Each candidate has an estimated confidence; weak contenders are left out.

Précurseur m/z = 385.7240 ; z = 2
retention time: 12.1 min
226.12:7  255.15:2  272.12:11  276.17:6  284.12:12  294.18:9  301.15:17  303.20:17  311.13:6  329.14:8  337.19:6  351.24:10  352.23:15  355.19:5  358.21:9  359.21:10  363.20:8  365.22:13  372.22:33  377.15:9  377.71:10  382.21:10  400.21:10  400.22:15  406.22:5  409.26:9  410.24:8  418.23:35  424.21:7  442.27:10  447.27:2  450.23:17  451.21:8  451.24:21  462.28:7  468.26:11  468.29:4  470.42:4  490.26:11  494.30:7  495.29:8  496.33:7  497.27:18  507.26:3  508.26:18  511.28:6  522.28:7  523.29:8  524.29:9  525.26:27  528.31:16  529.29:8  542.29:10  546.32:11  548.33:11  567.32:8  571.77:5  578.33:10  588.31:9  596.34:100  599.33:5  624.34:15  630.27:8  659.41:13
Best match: (-17.03)-QIKDGVK
Match probability: 0.99
Modified residues: cyclisation to pyroglutamate on the N-terminus; Calculated monoisotopic mass: 769.4334 Da; Mass error: +0.1 ppm; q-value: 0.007; Precursor neutral mass: 769.433 Da; Stretches of unproven order: none
Assignments:
226.12:7(b(4)-NH3²⁺)  255.15:2(unknown)  272.12:11(internal DGV)  276.17:6(unknown)  284.12:12(unknown)  294.18:9(unknown)  301.15:17(internal KDG)  303.20:17(y(3))  311.13:6(unknown)  329.14:8(unknown)  337.19:6(unknown)  351.24:10(unknown)  352.23:15(unknown)  355.19:5(unknown)  358.21:9(unknown)  359.21:10(unknown)  363.20:8(unknown)  365.22:13(unknown)  372.22:33(unknown)  377.15:9(unknown)  377.71:10(unknown)  382.21:10(unknown)  400.21:10(unknown)  400.22:15(y(4)-H2O)  406.22:5(unknown)  409.26:9(unknown)  410.24:8(unknown)  418.23:35(y(4))  424.21:7(unknown)  442.27:10(unknown)  447.27:2(unknown)  450.23:17(b(4)-H2O)  451.21:8(unknown)  451.24:21(unknown)  462.28:7(unknown)  468.26:11(unknown)  468.29:4(unknown)  470.42:4(unknown)  490.26:11(unknown)  494.30:7(unknown)  495.29:8(unknown)  496.33:7(unknown)  497.27:18(unknown)  507.26:3(b(5)-H2O)  508.26:18(unknown)  511.28:6(unknown)  522.28:7(unknown)  523.29:8(unknown)  524.29:9(unknown)  525.26:27(b(5))  528.31:16(y(5)-H2O)  529.29:8(y(5)-NH3)  542.29:10(unknown)  546.32:11(y(5))  548.33:11(unknown)  567.32:8(unknown)  571.77:5(unknown)  578.33:10(unknown)  588.31:9(unknown)  596.34:100(a(6))  599.33:5(unknown)  624.34:15(b(6))  630.27:8(unknown)  659.41:13(y(6))

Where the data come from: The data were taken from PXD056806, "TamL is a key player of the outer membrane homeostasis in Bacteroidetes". Biological source: Flavobacterium johnsoniae. Sample conditions: medium: CYE medium. Digestion: trypsin. Acquisition instrument: timsTOF Pro.